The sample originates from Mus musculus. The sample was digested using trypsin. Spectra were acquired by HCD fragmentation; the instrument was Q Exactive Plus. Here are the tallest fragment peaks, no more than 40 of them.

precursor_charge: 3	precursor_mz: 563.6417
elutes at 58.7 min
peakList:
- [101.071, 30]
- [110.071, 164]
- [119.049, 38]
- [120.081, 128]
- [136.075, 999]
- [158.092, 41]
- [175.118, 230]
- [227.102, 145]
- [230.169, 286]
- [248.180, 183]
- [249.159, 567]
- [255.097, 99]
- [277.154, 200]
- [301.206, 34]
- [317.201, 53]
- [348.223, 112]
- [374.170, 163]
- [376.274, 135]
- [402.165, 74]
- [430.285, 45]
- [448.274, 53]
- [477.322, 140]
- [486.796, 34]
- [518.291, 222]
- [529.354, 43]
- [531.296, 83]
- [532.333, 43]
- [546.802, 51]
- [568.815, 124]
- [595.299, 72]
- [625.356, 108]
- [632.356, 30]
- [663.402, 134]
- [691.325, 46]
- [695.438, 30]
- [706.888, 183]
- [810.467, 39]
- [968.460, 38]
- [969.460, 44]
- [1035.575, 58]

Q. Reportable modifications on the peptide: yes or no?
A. Yes. Present: a TMT 6/10/11-plex tag on K10.

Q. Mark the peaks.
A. 175.12 y1+ | 695.44 y3+ | 348.22 y3++ | 810.47 y4+ | 1035.58 y6+ | 518.29 y6++ | 568.82 y7++ | 625.36 y8++ | 706.89 y9++ | 277.15 b2+ | 158.09 y1-NH3+ | 249.16 a2+ | 101.07 imm Q | 136.08 imm Y | 230.17 tag ion

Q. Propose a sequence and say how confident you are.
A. YLYLTPQDYK[TMT6plex]R
Reliability: 99%

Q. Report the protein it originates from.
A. Acetyl-CoA carboxylase 1 (Acaca, Q5SWU9), residues 1749 to 1759.

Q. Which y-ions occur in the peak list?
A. y1, y3, y4, y6, y7, y8 and y9.